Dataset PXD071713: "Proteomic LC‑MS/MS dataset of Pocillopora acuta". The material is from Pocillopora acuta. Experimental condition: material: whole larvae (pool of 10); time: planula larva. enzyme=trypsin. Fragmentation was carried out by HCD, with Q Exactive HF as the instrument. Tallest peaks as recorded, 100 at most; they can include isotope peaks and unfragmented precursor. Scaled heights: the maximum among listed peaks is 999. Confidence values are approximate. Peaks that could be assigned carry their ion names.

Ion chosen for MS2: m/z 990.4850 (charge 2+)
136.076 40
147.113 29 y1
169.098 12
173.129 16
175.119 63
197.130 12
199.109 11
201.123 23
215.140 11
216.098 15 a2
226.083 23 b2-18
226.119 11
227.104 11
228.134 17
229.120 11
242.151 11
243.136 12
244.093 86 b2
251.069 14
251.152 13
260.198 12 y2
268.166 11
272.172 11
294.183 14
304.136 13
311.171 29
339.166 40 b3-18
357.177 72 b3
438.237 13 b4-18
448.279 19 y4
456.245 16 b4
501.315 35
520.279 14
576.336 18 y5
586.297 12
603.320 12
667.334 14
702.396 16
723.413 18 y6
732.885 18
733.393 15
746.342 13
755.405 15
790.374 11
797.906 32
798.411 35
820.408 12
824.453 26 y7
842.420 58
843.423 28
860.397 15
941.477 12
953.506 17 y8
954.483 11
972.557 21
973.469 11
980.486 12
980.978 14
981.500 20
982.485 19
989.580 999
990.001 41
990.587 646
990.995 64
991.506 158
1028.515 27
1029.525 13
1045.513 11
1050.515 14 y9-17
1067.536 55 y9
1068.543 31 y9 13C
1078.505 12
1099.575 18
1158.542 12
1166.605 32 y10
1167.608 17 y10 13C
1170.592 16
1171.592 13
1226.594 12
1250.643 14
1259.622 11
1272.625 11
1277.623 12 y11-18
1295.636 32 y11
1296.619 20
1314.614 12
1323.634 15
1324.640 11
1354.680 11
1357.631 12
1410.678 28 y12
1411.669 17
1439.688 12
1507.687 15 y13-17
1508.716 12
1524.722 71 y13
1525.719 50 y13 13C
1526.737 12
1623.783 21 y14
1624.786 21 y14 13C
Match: ENLVNDEVNETFQSTIK, 0.99
Elemental formula: C84H134N22O33
Theoretical neutral mass: 1978.9484 Da
Precursor error: +3.6 ppm
Cleavages seen: 14 of 16
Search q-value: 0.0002
Measured neutral mass: 1978.955 Da
Residues whose order the peaks leave open: E1-N2, S14-T15